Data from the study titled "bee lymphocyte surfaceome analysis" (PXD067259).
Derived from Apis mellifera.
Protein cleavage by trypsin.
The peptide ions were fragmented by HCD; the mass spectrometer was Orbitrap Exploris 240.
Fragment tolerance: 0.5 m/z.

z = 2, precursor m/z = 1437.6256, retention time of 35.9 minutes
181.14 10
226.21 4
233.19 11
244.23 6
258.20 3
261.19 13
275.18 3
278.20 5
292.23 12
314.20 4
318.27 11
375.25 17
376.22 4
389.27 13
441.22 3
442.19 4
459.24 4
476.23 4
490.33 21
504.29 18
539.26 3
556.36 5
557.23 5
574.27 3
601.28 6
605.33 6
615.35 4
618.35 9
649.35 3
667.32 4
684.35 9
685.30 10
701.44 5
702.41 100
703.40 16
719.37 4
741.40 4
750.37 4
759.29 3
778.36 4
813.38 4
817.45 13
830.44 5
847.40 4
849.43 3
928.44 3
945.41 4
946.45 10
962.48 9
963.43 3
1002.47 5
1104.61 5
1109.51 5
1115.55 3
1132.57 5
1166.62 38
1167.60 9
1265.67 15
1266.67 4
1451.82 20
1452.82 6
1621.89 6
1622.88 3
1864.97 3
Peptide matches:
* YQPYNENTGADGIWVGYEDPDTAGNK, 0.99
Monoisotopic mass: 2873.2416 Da; Precursor error: -1.7 ppm; Intensity explained: 65%; Bonds covered: 14 of 25; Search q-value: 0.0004; Source protein: Chitinase-like protein EN03 isoform X1 (LOC413324, A0A7M7IRR6); Taxon: Apis mellifera; Measured neutral mass: 2873.237 Da; Order taken from the database: Y1-Q2, P3-T8, G9-D11, G12-I13, T22-A23, N25-K26
Fragment assignments:
261.19	y2
318.27	y3
490.33	y5
605.33	y6
702.41	y7
817.45	y8
946.45	y9
1109.51	y10
1166.62	y11
1265.67	y12
1451.82	y13
1621.89	y15
1864.97	y18
292.23	b2
244.23	y2-NH3
684.35	y7-H2O
685.30	y7-NH3
928.44	y9-H2O
275.18	b2-NH3
649.35	b5-NH3
778.36	b6-NH3
389.27	b3 or y4
703.40	y7 13C
1167.60	y11 13C
1266.67	y12 13C
1452.82	y13 13C
1622.88	y15 13C